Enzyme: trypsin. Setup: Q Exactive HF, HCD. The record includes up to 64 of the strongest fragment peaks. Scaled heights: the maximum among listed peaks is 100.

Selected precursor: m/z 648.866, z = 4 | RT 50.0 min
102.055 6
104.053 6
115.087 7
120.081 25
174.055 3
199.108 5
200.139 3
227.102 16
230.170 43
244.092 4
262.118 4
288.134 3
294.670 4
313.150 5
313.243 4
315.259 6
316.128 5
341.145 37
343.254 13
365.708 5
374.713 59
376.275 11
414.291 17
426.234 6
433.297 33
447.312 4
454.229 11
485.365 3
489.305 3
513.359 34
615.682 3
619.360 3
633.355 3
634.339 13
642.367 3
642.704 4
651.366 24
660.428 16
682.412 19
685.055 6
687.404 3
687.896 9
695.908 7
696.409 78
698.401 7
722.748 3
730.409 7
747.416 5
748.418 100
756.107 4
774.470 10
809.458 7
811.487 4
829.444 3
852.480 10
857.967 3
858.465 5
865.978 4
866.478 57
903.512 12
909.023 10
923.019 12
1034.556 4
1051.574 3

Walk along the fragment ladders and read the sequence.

Precursor m/z 648.866 at 4+ works out to 2591.435 Da neutral mass.

y ladder, read from the C-terminal end, beginning with water plus a proton (19.018):
y1 376.275: +357.257 = K(+229.16)
y2 433.297: +57.022 = G
y ion 651.366: +218.069 = a gap consistent with A + M(+15.99), or M + S
y ion 748.418: +97.052 = P
Mass difference, last y ion to MH+: 1844.02 = a gap (residues unknown)

b series, N-terminal residue first, counted from a proton (1.007):
b1 343.254: +342.247 = L/I with the terminal +229.16
b2 414.291: +71.037 = A
b3 513.359: +99.068 = V
b4 660.428: +147.069 = F
b5 774.470: +114.042 = N
b6 903.512: +129.042 = E
b7 1034.556: +131.044 = M

Between the cleavages of b 1034.556 and y 748.418, by the precursor mass: 810.48 = a gap (residues unknown)

So far the sequence reads [+229.1629]-LAVFNEM[gap 810.48]P[gap 218.069]GK[+229.1629], with masses in place of the unread parts. Read L as L or I.

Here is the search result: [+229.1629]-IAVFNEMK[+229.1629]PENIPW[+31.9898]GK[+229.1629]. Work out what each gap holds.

The gap of 810.48 is K[+229.1629]PENI, calculated 810.480.
The gap of 218.069 is W[+31.9898], calculated 218.069.
Peptide mass: 2591.439 Da (calculated).

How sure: 90%
Explained peaks: 748.42: y4, 696.41: b8(2+), 374.71: y4(2+), 866.48: b11(2+), 230.17: whole tag, 341.15: int(PEN), 513.36: b3, 433.30: y2, 120.08: imm(F), 651.37: y3, 414.29: b2, 660.43: b4, 227.10: int(PE), 634.34: y3-17, 343.25: b1, 923.02: b12(2+), 903.51: b6, 376.28: y1, 454.23: int(PENI), 774.47: b5, 687.90: b8-17(2+), 730.41: y4-18, 809.46: b10(2+), 698.40: int(K[+229.1629]PEN), 102.06: imm(E), 315.26: a1, 104.05: imm(M), 199.11: int(PE-28), 858.47: b11-17(2+) M+1, 316.13: int(PW[+31.9898]), 262.12: int(FN), 244.09: int(NE), 1034.56: b7, 687.40: b8-18(2+), 857.97: b11-17(2+), 633.36: y3-18, 489.31: int(MK[+229.1629]), 288.13: int(PW[+31.9898]-28), 485.37: a3